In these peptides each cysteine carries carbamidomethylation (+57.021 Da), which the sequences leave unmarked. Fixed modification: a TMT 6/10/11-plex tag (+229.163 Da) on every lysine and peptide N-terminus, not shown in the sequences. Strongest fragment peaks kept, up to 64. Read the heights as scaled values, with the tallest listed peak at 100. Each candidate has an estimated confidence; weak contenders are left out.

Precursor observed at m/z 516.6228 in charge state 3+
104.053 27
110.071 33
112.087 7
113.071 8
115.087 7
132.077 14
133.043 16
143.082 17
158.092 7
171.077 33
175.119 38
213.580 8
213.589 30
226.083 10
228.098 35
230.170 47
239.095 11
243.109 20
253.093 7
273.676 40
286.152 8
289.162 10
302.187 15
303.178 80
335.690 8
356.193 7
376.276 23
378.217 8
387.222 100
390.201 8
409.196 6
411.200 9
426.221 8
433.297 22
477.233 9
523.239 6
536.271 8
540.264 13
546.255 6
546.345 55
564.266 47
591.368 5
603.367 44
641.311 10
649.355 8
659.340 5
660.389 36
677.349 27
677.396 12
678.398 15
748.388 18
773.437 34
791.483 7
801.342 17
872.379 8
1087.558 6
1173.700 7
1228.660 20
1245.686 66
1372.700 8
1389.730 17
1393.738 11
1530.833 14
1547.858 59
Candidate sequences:
1) RKEEEDQR [0.85]
Modifications: only the fixed ones | Chemical formula: C58[13C]8H112N18[15N]2O22 | Calculated mass: 1546.8469 Da | Intensity explained: 25% | Bonds covered: 2 of 7 | Protein match: Serine protease inhibitor Kazal-type 5 (SPINK5, Q9NQ38) | Organism: Homo sapiens | Neutral mass: 1546.847 Da | Order taken from the database: R1-D6
Peaks accounted for:
- 112.087: immonium R-NH3
- 158.092: y1-NH3
- 175.119: y1
- 230.170: tag ion
- 286.152: y2-NH3
- 303.178: y2
- 1228.660: b6-NH3
- 1245.686: b6
- 1547.858: parent

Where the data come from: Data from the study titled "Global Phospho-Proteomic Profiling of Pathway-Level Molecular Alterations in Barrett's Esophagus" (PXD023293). Origin (species): Homo sapiens. The sample: material: esophageal biopsy; multiplexed: Barrett's esophagus, paired adjacent normal and non-Barrett's control biopsies. Proteins were digested with trypsin. For these measurements the instrument was Q Exactive HF-X. Charge deconvolution was applied to those fragments whose charge was readable.